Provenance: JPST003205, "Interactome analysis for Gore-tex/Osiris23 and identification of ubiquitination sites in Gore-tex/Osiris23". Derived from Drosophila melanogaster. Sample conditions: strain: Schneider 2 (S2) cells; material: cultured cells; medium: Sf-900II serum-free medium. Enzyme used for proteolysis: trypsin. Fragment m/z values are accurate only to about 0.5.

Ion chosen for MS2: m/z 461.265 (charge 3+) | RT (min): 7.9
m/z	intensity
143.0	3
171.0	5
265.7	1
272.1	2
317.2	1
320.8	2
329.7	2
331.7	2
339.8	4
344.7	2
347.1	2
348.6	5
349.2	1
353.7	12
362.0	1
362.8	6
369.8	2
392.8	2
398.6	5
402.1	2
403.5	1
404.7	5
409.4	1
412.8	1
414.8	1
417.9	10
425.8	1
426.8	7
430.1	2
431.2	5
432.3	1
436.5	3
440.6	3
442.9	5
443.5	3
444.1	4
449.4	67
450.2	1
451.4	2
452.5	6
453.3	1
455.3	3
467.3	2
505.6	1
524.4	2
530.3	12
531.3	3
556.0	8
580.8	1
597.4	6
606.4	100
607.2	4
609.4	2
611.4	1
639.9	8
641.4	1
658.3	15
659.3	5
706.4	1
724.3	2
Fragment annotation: 431.2 = y4 | 530.3 = y5 | 658.3 = y6 | 556.0 = y10++ | 606.4 = y11++ | 171.0 = b2 | 362.8 = b7++ | 426.8 = b8++ | 353.7 = b7-H2O++ | 417.9 = b8-H2O++ | 143.0 = a2 | 432.3 = y4 13C | 531.3 = y5 13C | 659.3 = y6 13C
ID: GLTTHTLQVNLGK (99%)
Calculated mass: 1380.7725 Da
Share of listed intensity explained: 52%
Bond coverage: 5 of 12
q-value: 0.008
Protein match: Osiris 23 (Osi23, Q9VA75)
Organism: Drosophila melanogaster
Order not shown by the fragments: G1-L2, T4-L7, N10-K13